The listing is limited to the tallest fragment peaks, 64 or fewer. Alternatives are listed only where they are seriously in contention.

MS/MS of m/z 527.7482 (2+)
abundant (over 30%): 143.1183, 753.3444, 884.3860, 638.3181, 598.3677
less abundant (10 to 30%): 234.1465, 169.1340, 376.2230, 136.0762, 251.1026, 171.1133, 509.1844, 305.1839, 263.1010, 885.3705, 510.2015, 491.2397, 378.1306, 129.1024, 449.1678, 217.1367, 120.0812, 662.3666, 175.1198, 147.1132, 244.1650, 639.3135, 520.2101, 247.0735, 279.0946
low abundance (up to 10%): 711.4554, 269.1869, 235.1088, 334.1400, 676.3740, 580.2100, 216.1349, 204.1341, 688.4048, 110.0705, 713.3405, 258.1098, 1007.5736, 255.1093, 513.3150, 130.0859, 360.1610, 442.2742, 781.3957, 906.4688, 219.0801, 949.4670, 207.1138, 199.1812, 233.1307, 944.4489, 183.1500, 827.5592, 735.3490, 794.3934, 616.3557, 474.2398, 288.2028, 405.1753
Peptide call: GLMDFDAASK
Posterior probability: 99%
Modified residues: none | Chemical formula: C45H71N11O16S | Calculated mass: 1053.4801 Da | Error: +1.7 ppm | Intensity explained: 51% | Order not fixed by the main ion series: G1-L2, F5-D6
Matched peaks: 143.1183 a(2); 753.3444 y(7); 884.3860 y(8); 638.3181 y(6); 234.1465 y(2); 376.2230 y(4); 171.1133 b(2); 305.1839 y(3); 378.1306 internal-DFD; 129.1024 y(1)-H2O; 449.1678 internal-DFDA; 120.0812 F immonium; 147.1132 y(1); 247.0735 internal-MD; 334.1400 internal-FDA; 216.1349 y(2)-H2O; 258.1098 internal-DAA; 130.0859 y(1)-NH3; 360.1610 internal-LMD; 219.0801 internal-MD-CO

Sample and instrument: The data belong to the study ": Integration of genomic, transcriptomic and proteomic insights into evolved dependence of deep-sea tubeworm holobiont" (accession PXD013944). Metaproteomic profiling of the symbiont-bearing trophosome of a methane-seep tubeworm, integrated with symbiont genome and holobiont transcriptome data, to study host-symbiont interdependence. Trophosome tissue from three individuals served as replicates; there are no experimental treatment groups. Sample conditions: organism: Paraescarpia echinospica with endosymbiont; material: trophosome; setting: deep-sea cold seep. Protease used: trypsin. Instrument | LTQ Orbitrap.